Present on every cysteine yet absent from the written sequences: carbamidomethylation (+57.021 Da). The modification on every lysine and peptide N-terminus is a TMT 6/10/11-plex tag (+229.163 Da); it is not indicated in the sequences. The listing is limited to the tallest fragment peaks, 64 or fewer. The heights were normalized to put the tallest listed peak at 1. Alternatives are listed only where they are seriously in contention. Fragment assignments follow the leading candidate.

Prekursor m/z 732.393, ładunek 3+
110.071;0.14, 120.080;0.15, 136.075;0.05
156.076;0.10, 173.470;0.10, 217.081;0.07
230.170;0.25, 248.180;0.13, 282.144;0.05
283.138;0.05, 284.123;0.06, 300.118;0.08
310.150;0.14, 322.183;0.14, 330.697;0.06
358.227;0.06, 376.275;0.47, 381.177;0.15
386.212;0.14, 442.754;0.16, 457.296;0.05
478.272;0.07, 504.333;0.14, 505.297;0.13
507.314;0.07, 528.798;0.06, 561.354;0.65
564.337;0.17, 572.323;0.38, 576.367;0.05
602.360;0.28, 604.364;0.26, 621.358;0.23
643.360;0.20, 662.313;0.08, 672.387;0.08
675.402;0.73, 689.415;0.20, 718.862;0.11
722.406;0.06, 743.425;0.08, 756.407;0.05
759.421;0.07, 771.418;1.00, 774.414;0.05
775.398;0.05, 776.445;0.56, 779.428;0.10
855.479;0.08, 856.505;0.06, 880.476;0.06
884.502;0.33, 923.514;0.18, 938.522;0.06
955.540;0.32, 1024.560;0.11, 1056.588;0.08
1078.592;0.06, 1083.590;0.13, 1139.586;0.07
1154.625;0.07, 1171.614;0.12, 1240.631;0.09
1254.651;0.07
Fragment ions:
  376.275 y1
  504.333 y2
  561.354 y3
  689.415 y4
  776.445 y5
  923.514 y6
  1024.560 y7
  1139.586 y8
  1240.631 y9
  457.296 b3
  572.323 b4
  643.360 b5
  771.418 b6
  884.502 b7
  955.540 b8
  1056.588 b9
  1171.614 b10
  672.387 y4-NH3
  759.421 y5-NH3
  1254.651 b11-H2O
  743.425 a6
  856.505 a7
  217.081 int TD
  120.080 Imm-F
  230.170 whole tag
Candidates:
1. GGLDAQLATDTFSQGQK (very strong, 99%)
PTMs: only the fixed ones; Formula: C89[13C]8H157N23[15N]2O32; Share of listed intensity explained: 56%; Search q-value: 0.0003; Organism: Chaetomium thermophilum; Order not shown by the fragments: G1-L3

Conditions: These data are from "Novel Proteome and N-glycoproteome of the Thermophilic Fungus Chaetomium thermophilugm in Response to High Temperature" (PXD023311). This one is from Thermochaetoides thermophila. Recorded for this sample: strain: CGMCC 3.17990; material: mycelium; medium: CCM medium; time: 3 days growth; temperature: 30, 50 and 55 °C mixed in one TMT set; fraction: 1. Proteolysis: trypsin. Tandem mass spectra were obtained on Q Exactive Plus by means of HCD fragmentation.